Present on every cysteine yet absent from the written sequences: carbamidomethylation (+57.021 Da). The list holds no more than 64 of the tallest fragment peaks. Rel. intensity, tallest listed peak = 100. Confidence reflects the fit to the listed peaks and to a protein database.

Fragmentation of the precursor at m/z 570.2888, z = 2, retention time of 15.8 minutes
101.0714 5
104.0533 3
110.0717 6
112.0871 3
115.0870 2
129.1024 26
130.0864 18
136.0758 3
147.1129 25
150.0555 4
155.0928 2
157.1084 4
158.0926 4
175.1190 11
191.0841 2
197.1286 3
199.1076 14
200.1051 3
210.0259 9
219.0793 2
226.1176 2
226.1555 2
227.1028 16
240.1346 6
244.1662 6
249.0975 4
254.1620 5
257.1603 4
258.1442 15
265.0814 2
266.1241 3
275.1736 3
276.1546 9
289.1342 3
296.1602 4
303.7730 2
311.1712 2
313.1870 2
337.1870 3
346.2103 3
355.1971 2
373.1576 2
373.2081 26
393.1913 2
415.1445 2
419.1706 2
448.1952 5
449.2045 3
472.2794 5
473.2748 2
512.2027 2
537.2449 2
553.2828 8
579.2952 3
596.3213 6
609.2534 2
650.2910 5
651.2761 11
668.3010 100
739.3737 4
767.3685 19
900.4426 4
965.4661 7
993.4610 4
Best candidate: RPSPDDVPEK
Est. probability: 99%
PTMs: none | Calculated monoisotopic mass: 1138.5619 Da | Error: +1.0 ppm | Bonds covered: 6 of 9 | From protein: Arylalkylamine N-acetyltransferase 1 (speck, Q94521) | Protein positions: 130-139
Interpreted peaks: y1 at 147.1129; y2 at 276.1546; y3 at 373.2081; y4 at 472.2794; b2 at 254.1620; b5 at 553.2828; b6 at 668.3010; b7 at 767.3685; b9 at 993.4610; y1-H2O at 129.1024; y1-NH3 at 130.0864; y2-H2O at 258.1442; y3-H2O at 355.1971; y9-H2O at 965.4661; b6-H2O at 650.2910; b6-NH3 at 651.2761; a7 at 739.3737; internal VP at 197.1286; internal PE-CO at 199.1076; internal PE at 227.1028; internal SPDD at 415.1445; internal PSPDD at 512.2027; R-NH3 immonium at 112.0871

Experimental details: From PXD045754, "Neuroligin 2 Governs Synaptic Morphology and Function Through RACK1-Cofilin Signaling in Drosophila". The sample was obtained from Drosophila melanogaster. Sample details: extract: affinity pull-down. The proteins were cleaved with trypsin. The spectra come from Q Exactive, and fragmentation was by HCD.